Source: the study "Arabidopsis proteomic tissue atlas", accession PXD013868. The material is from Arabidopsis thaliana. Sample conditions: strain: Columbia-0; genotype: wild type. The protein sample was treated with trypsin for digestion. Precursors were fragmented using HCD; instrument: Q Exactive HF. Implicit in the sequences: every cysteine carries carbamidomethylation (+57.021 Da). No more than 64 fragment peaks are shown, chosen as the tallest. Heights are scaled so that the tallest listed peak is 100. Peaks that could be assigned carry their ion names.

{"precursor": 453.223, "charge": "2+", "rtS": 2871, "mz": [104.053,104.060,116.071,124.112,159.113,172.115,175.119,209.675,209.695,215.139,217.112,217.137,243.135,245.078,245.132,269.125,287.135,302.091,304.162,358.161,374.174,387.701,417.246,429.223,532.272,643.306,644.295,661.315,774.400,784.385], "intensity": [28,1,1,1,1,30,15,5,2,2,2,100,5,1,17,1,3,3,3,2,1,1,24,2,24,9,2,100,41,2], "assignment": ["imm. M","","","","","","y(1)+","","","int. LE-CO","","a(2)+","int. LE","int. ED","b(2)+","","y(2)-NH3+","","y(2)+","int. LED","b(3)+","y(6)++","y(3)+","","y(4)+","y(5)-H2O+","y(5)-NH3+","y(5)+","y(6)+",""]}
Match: MLEDIER
Est. probability: 0.99
Mods: none | Monoisotopic mass: 904.4324 Da | Explained intensity: 88% | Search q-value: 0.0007 | Precursor neutral mass: 904.431 Da | Order taken from the database: none